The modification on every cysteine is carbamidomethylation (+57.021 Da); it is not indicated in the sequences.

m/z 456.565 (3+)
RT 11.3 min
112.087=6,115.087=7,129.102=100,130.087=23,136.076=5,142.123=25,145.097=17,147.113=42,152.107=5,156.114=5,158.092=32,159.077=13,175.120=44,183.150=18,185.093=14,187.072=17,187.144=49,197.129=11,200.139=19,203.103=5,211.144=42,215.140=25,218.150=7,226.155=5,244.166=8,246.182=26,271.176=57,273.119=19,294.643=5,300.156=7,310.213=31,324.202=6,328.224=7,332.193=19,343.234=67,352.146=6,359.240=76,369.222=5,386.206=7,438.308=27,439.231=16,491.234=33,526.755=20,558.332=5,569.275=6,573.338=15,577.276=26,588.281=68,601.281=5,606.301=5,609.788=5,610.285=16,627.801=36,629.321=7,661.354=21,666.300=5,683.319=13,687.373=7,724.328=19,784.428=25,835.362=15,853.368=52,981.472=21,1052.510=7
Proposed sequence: ITTAKENYDNAK
Conf.: secure, 99%
Mods: none | Calculated monoisotopic mass: 1366.6729 Da | Backbone bonds with an ion: 10 of 11 | Source protein: Attractin (ATRN, O75882) | Observed mass: 1366.673 Da | Order not fixed by the main ion series: Y8-D9
Fragment annotation:
- y1-H2O, 129.102
- y1-NH3, 130.087
- imm Y, 136.076
- y1, 147.113
- a2, 187.144
- b2-H2O, 197.129
- y2-H2O, 200.139
- b2, 215.140
- y2, 218.150
- y3, 332.193
- y8++, 491.234
- y9++, 526.755
- y10++, 577.276
- y5, 610.285
- y11++, 627.801
- y6, 724.328
- y7-H2O, 835.362
- y7, 853.368
- y8, 981.472
- y9, 1052.510

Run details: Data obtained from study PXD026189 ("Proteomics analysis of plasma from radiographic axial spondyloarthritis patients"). This one is from Homo sapiens. The digestion used trypsin. The mass spectrometer was Q Exactive HF.